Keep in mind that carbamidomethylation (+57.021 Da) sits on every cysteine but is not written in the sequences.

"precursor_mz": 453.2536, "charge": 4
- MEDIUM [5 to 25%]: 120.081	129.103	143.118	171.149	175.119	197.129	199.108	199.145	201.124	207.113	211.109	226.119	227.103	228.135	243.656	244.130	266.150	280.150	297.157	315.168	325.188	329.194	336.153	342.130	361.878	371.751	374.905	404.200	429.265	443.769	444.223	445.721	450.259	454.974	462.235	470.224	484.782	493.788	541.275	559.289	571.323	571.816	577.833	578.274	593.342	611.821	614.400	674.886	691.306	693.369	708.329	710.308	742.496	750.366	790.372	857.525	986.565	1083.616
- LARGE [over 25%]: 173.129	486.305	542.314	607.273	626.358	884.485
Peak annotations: y1 at 175.12, y4 at 486.31, y4(2+) at 243.66, y5 at 614.40, y6 at 742.50, y6(2+) at 371.75, y7 at 857.53, y7(2+) at 429.27, y8 at 986.57, y8(2+) at 493.79, y9 at 1083.62, y9(2+) at 542.31, y9(3+) at 361.88, y10(2+) at 577.83, y11(2+) at 626.36, y12(2+) at 674.89, y12(3+) at 450.26, b2 at 228.14, b3 at 315.17, b4 at 462.24, b5 at 559.29, y8-H2O(2+) at 484.78, b2-NH3 at 211.11, b3-H2O at 297.16, b4-H2O at 444.22, b5-H2O at 541.28, internal-PE-CO at 199.11, internal-PE at 227.10, internal-DK at 244.13, internal-PPA at 266.15, internal-PED at 342.13, internal-PEDK at 470.22, internal-PPAPED at 607.27, imm. F at 120.08
Candidate: VQSFPPAPEDKKPLTR (0.99)
Modifications: none; Elemental formula: C82H132N22O24; Monoisotopic mass: 1808.9785 Da; Mass error: +3.8 ppm; Explained intensity: 60%; Backbone bonds with an ion: 12 of 15; From protein: Beta-arrestin-1 (ARRB1, P49407); Precursor neutral mass: 1808.985 Da; Order not fixed by the main ion series: V1-Q2, P13-T15

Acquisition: This one is from Homo sapiens. Fragmentation: HCD.